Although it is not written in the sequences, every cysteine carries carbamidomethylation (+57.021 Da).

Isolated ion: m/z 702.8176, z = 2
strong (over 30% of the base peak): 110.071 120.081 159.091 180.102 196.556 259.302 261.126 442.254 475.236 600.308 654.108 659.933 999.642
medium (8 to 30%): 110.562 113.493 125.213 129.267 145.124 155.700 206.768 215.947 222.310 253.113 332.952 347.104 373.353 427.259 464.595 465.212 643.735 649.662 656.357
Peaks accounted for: 465.212 y4+, 261.126 b2+, 600.308 y7-CH4SO+, 120.081 imm. F
Likeliest peptide: LM(ox)AFDFGAAGNM(ox)K [low]
Measured neutral mass: 1403.621 Da

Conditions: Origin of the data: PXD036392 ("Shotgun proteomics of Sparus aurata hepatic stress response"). The sample is from Sparus aurata. Conditions of this sample: material: liver; trial: overcrowding; time: 54 days. Digestion protease: trypsin. Mass spectrometer: Q Exactive.